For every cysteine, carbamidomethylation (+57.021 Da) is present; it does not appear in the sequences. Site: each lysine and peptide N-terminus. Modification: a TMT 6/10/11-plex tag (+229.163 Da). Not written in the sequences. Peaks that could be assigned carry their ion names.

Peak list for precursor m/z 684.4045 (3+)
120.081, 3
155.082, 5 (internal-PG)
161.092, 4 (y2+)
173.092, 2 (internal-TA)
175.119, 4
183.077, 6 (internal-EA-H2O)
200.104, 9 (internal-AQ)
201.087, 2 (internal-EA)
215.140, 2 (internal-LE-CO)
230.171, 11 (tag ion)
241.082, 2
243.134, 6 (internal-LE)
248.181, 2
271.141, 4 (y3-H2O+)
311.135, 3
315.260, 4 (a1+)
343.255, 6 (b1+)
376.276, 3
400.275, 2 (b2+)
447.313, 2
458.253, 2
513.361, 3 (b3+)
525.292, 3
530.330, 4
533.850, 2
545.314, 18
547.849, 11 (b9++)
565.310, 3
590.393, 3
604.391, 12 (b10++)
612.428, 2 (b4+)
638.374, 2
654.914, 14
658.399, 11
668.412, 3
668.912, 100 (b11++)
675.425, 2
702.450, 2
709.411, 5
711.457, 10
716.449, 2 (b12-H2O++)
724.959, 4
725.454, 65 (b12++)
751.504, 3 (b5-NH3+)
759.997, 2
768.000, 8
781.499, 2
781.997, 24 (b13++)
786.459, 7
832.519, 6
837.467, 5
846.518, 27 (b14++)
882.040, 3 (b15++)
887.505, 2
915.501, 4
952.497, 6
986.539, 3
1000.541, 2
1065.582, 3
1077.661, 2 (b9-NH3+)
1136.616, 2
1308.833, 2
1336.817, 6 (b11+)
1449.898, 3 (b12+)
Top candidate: IGLVRPGTALELLEAQAA
Probability: 0.99
Intensity explained: 67% | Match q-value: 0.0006 | Precursor neutral mass: 2050.192 Da | Cleavage: one end was not made by the enzyme

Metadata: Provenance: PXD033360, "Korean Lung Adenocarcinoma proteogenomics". Sample organism: Homo sapiens. Protease: trypsin. For these measurements the instrument was Q Exactive and fragmentation was done by HCD.